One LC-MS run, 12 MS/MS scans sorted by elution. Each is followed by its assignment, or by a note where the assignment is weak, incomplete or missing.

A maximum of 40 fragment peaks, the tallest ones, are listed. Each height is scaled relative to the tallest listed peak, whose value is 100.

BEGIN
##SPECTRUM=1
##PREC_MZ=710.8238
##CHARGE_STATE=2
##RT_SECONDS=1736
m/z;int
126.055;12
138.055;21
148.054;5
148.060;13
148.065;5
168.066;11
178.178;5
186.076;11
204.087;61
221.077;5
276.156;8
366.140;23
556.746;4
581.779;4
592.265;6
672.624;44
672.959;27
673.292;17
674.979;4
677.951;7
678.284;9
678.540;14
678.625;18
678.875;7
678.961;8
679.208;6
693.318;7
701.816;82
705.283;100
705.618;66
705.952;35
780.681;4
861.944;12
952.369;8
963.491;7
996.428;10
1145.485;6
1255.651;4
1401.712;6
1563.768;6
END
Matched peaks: -
Rank 1: unidentified

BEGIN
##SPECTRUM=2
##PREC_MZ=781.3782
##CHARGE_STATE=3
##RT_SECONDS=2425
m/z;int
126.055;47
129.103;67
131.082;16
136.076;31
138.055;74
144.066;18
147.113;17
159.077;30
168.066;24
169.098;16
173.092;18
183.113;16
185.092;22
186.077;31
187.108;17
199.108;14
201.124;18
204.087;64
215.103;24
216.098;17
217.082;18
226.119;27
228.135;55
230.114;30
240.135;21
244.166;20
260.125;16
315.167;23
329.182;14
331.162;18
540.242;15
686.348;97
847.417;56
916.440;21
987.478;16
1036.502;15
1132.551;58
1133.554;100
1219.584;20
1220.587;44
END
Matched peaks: 147.113 -> y1; 686.348 -> y8; 916.440 -> y10; 987.478 -> y11; 159.077 -> b2; 230.114 -> b3; 331.162 -> b4; 129.103 -> y1-H2O; 315.167 -> y3-H2O; 131.082 -> a2; 226.119 -> int. PGA; 240.135 -> int. PAA; 329.182 -> int. AEK
Rank 1: SAATPAAAEKDEAAAATEPGAGAADK (prob. 90%)
Monoisotopic mass: 2341.1034 Da
Cleavages seen: 7 of 25
Protein's organism: Mus musculus
Specificity: one end was not made by the enzyme

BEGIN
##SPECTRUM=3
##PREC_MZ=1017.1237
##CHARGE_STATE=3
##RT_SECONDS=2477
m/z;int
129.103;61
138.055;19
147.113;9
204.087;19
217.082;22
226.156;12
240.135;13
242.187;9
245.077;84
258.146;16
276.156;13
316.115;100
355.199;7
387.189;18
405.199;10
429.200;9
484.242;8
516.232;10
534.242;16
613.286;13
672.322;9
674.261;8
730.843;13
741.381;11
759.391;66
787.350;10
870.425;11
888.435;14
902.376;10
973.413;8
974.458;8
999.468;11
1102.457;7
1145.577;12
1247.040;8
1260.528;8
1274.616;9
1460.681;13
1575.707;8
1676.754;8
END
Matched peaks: -
Rank 1: no confident match

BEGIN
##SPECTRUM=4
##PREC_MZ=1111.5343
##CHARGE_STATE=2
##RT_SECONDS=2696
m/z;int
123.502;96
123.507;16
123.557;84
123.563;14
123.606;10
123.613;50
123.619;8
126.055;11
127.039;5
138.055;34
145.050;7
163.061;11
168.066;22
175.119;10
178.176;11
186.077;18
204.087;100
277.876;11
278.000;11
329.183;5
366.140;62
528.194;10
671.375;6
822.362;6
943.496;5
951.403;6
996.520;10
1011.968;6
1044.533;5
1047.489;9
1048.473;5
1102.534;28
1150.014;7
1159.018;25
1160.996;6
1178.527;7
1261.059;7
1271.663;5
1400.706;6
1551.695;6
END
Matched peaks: 175.119 -> y1; 822.362 -> y8; 951.403 -> y9; 1178.527 -> y12; 1551.695 -> y16; 1011.968 -> y21++; 1047.489 -> y22++; 329.183 -> b3; 671.375 -> b7; 943.496 -> b10; 1044.533 -> b11; 1271.663 -> b14; 1400.706 -> b15; 1102.534 -> precursor-H2O++
Rank 1: KAEGATLSNATGAVESTSQ[Deamidated]AGDR (prob. 80%) or none of these (prob. 20%)

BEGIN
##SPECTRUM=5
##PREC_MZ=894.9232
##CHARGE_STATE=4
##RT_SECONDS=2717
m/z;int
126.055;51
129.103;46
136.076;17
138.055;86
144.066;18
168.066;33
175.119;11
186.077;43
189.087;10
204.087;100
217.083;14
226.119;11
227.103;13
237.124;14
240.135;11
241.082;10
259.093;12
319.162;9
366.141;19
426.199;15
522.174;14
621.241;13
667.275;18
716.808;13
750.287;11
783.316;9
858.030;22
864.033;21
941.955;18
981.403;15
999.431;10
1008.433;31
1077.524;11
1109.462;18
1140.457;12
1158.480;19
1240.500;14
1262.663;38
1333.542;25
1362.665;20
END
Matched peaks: 1362.665 -> y14; 941.955 -> y19++; 426.199 -> b5; 129.103 -> y1-H2O
Rank 1: SSGPPPPSGSSGSEAAAGAAAPASQHPATGTGAVQ[Deamidated]TEAMK (prob. 35%) or none of these (prob. 65%)

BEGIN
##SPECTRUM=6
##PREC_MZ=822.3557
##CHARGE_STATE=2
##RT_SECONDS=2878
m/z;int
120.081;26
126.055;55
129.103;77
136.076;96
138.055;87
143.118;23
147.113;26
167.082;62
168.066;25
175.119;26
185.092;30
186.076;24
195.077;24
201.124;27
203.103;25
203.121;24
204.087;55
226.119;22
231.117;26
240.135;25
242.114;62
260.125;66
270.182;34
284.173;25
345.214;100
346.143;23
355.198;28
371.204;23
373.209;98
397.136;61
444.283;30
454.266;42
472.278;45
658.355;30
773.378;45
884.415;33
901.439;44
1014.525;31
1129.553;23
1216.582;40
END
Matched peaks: 147.113 -> y1; 284.173 -> y2; 371.204 -> y3; 658.355 -> y6; 773.378 -> y7; 901.439 -> y8; 1014.525 -> y9; 1129.553 -> y10; 1216.582 -> y11; 129.103 -> y1-H2O; 884.415 -> y8-NH3; 136.076 -> imm. Y
Rank 1: YS[Phospho]PSDIQDSSLSHK (prob. 90%) or Y[Phospho]SPSDIQDSSLSHK (prob. 5%) or YSPS[Phospho]DIQDSSLSHK (prob. 5%)
Monoisotopic mass: 1642.6876 Da
Cleavages seen: 9 of 13
Protein's organism: Mus musculus
Specificity: one end was not made by the enzyme

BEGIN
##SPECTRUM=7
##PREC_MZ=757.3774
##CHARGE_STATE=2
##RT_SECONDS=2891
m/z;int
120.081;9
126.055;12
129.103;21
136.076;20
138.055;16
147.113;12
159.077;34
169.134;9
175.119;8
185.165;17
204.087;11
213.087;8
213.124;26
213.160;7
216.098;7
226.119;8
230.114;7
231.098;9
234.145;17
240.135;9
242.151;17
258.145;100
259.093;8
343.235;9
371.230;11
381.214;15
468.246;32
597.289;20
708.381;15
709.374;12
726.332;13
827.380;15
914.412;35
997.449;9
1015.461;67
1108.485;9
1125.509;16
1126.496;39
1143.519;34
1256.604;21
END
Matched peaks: 147.113 -> y1; 234.145 -> y2; 381.214 -> y3; 468.246 -> y4; 597.289 -> y5; 726.332 -> y6; 827.380 -> y7; 914.412 -> y8; 1015.461 -> y9; 1143.519 -> y10; 1256.604 -> y11; 159.077 -> b2; 258.145 -> b3; 371.230 -> b4; 129.103 -> y1-H2O; 997.449 -> y9-H2O; 1125.509 -> y10-H2O; 1126.496 -> y10-NH3; 240.135 -> b3-H2O; 343.235 -> a4; 185.165 -> int. VI-CO; 213.087 -> int. TE-H2O; 213.160 -> int. VI; 230.114 -> int. QT; 231.098 -> int. TE; 242.151 -> int. IQ; 259.093 -> int. EQ[Deamidated]; 120.081 -> imm. F
Rank 1: TGVIQTSTEQ[Deamidated]SFSK (prob. 99%)
Monoisotopic mass: 1512.7308 Da
Cleavages seen: 12 of 13
Protein's organism: Mus musculus

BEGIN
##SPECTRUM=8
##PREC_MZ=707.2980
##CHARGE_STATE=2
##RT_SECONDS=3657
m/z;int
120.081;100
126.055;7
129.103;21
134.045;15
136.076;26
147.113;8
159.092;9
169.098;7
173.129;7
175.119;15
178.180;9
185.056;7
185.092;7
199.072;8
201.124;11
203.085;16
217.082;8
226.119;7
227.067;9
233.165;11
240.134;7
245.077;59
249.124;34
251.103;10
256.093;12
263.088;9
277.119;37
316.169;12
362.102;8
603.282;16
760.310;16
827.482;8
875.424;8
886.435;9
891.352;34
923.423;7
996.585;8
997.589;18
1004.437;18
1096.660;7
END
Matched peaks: 134.045 -> y1; 263.088 -> y2; 760.310 -> b7; 891.352 -> b8; 1004.437 -> b9; 245.077 -> y2-H2O; 185.056 -> b2-H2O; 256.093 -> b3-H2O; 249.124 -> int. FE-CO; 277.119 -> int. FE; 362.102 -> int. DDM; 120.081 -> imm. F
Rank 1: DSAQKDDMIFED (prob. 90%)
Monoisotopic mass: 1412.5766 Da
Cleavages seen: 5 of 11
Specificity: one end was not made by the enzyme

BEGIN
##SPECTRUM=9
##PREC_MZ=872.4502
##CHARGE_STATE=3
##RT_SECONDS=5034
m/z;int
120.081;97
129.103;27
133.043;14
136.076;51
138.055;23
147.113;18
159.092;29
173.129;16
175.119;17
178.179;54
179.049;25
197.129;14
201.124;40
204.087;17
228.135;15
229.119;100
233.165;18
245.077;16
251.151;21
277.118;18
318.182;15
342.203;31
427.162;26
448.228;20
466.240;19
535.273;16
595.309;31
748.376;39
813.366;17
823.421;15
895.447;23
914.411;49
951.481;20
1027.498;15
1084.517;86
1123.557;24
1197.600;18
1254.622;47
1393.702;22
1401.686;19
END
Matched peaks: 147.113 -> y1; 595.309 -> y5; 823.421 -> y7; 951.481 -> y8; 251.151 -> b2; 466.240 -> b5; 748.376 -> b8; 895.447 -> b9; 448.228 -> b9++; 1123.557 -> b11; 129.103 -> y1-H2O; 120.081 -> imm. F
Rank 1: LHGGTPANFLDVGGGATVQQ[Deamidated]VTEAFK (prob. 85%) or none of these (prob. 15%)
Monoisotopic mass: 2614.3027 Da
Cleavages seen: 9 of 25

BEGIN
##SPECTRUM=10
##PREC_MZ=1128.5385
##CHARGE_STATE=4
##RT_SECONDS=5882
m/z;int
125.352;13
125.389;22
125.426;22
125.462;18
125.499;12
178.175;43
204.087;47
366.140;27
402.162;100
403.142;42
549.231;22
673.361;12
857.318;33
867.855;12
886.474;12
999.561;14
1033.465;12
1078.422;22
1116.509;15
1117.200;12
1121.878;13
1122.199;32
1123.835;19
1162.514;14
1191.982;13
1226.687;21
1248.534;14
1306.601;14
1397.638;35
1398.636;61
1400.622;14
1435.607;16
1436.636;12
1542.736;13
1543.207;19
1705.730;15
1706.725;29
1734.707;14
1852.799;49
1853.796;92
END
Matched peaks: 886.474 -> y7; 999.561 -> y8
Rank 1: IPQSYEDQTVSQPEDQYSELFQIQDIPTDDIDLEPEKR isolated at M+2 (prob. 35%) or none of these (prob. 65%)

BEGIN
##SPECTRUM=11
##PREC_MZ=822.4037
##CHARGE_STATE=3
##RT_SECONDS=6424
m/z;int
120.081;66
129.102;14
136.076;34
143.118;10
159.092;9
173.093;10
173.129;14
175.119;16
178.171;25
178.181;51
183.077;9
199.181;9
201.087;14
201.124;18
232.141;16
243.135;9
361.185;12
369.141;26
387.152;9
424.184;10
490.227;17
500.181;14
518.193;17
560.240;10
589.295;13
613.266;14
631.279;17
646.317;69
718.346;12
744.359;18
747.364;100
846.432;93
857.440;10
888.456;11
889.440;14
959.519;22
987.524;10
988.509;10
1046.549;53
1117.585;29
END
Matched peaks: 175.119 -> y1; 232.141 -> y2; 361.185 -> y3; 490.227 -> y4; 589.295 -> y5; 646.317 -> y6; 747.364 -> y7; 846.432 -> y8; 959.519 -> y9; 1046.549 -> y10; 1117.585 -> y11; 201.087 -> b2; 387.152 -> b4; 518.193 -> b5; 631.279 -> b6; 744.359 -> b7; 857.440 -> b8; 183.077 -> b2-H2O; 369.141 -> b4-H2O; 500.181 -> b5-H2O; 613.266 -> b6-H2O; 173.093 -> a2; 173.129 -> int. SI-CO; 201.124 -> int. SI; 120.081 -> imm. F
Rank 1: Q[Deamidated]AADMILLDDNFASIVTGVEEGR (prob. 99%)
Monoisotopic mass: 2464.1792 Da
Cleavages seen: 17 of 22

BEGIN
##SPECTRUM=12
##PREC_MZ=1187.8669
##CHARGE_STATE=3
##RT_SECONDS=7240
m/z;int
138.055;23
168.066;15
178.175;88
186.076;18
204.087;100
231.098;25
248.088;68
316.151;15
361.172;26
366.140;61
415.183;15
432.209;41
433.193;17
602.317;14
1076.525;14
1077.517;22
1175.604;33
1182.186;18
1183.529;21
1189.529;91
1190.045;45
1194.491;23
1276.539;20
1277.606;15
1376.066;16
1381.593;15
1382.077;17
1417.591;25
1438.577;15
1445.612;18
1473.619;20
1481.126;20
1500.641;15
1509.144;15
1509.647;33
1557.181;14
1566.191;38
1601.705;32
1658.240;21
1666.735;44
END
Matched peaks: 248.088 -> y2; 361.172 -> y3; 432.209 -> y4; 602.317 -> y6; 1076.525 -> b10; 1175.604 -> b11; 1509.144 -> b29++; 415.183 -> y4-NH3; 1666.735 -> b15-H2O; 1500.641 -> b29-NH3++; 1557.181 -> b30-NH3++; 1182.186 -> precursor-NH3+++; 1509.647 -> b29++ iso1
Rank 1: GILGYTEDQVVSC[Carbamidomethyl]DFNSNSHSSTFDAGAGIALND (prob. 60%) or none of these (prob. 40%)

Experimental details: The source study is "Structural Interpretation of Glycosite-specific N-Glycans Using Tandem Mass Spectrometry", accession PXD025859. Conditions of this sample: organism: Mus musculus; material: brain; treatment: sialidase. Digestion enzyme: trypsin. Spectra were recorded on Orbitrap Fusion Lumos using HCD fragmentation.